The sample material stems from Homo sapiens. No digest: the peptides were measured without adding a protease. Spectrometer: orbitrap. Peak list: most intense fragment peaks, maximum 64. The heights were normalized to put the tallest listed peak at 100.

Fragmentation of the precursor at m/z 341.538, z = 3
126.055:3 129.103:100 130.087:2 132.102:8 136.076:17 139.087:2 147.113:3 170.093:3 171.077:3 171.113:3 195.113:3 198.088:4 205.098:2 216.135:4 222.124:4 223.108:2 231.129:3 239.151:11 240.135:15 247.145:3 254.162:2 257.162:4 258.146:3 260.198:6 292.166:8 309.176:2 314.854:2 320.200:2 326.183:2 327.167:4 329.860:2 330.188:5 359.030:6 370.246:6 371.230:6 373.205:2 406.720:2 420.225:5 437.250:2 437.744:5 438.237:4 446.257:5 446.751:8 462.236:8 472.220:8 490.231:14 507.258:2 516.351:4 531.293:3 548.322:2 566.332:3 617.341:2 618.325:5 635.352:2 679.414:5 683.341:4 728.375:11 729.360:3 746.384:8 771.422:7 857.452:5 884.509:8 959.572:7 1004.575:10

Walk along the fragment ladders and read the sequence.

The precursor ion at m/z 341.538 carries charge 3+, so its neutral mass is 1021.592 Da.

y fragments, read from the C-terminus, starting with one water and one proton (19.018):
y1 132.102: +113.084 = L/I
y2 260.198: +128.096 = K
y4 516.351: +256.153 = possibly K + Q (order not shown)
y5 679.414: +163.063 = Y
The whole peptide (MH+) lies 343.19 above the last y ion, matching a stretch that the mass alone does not identify

b-ion ladder, read starting at the N-terminus, from a single proton (1.007):
b ion 507.258: +506.251 = a stretch that the mass alone does not identify
b ion 635.352: +128.094 = K
MH+ - H2O - last b ion: 369.24 = a stretch that the mass alone does not identify

Joining the ladders at b 635.352 and y 260.198: 128.06 = Q

From these steps alone: [343.19]YKQKL. Any L could be I.

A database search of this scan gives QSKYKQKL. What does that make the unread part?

The gap of 343.19 is QSK, calculated 343.186.
Its calculated mass is 1021.592 Da, and the precursor gives 1021.592.

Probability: 98%
Matched peaks:
136.076	imm. Y
490.231	b4-NH3
132.102	y1
746.384	b6-NH3
371.230	y3-NH3
370.246	y3-H2O
260.198	y2
446.257	b7^2
437.744	b7-NH3^2
618.325	b5-NH3
420.225	int YKQ
679.414	y5
516.351	y4
198.088	b2-H2O
327.167	b3-NH3
437.250	b7-H2O^2
548.322	int KYKQ
635.352	b5
326.183	b3-H2O
373.205	b6-H2O^2
309.176	b5-H2O^2
507.258	b4
617.341	b5-H2O